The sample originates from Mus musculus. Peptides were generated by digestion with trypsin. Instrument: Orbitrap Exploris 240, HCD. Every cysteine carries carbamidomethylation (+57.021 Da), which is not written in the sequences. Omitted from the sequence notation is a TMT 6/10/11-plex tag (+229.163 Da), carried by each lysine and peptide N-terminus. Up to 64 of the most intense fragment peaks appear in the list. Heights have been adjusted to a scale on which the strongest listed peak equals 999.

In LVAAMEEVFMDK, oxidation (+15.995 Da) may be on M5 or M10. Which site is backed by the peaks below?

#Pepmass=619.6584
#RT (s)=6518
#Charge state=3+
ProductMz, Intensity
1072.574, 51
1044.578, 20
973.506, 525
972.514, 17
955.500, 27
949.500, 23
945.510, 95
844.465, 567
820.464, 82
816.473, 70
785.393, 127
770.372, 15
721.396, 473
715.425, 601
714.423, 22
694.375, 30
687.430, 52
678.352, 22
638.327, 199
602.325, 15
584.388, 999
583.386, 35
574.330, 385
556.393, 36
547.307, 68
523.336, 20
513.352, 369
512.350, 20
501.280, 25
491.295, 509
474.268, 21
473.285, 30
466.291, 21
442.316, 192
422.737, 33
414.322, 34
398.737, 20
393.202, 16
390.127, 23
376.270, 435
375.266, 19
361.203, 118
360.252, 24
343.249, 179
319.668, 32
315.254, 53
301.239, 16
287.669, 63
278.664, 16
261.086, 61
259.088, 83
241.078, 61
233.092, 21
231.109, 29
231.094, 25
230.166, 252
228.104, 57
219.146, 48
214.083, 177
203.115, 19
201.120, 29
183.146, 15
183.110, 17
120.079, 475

The modification resides on M10; written in full, LVAAMEEVFM(ox)DK. ion(s): b5+ at 715.425, b6+ at 844.465 and b7+ at 973.506 | fits: M10 | does not fit: M5.

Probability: 99%
Fragment matches: 120.079 -> imm F | 230.166 -> cleaved tag | 231.094 -> internal-EE-CO | 233.092 -> internal-ME-CO | 241.078 -> internal-EE-H2O | 259.088 -> internal-EE | 261.086 -> internal-ME | 287.669 -> y3-CH4SO++ | 315.254 -> a1+ | 319.668 -> y3++ | 343.249 -> b1+ | 361.203 -> y4-CH4SO++ | 376.270 -> y1+ | 390.127 -> internal-MEE | 393.202 -> y4++ | 414.322 -> a2+ | 442.316 -> b2+ | 473.285 -> y2-H2O+ | 474.268 -> y2-NH3+ | 491.295 -> y2+ | 513.352 -> b3+ | 556.393 -> a4+ | 574.330 -> y3-CH4SO+ | 584.388 -> b4+ | 638.327 -> y3+ | 687.430 -> a5+ | 715.425 -> b5+ | 721.396 -> y4-CH4SO+ | 785.393 -> y4+ | 816.473 -> a6+ | 820.464 -> y5-CH4SO+ | 844.465 -> b6+ | 945.510 -> a7+ | 949.500 -> y6-CH4SO+ | 955.500 -> b7-H2O+ | 973.506 -> b7+ | 1044.578 -> a8+ | 1072.574 -> b8+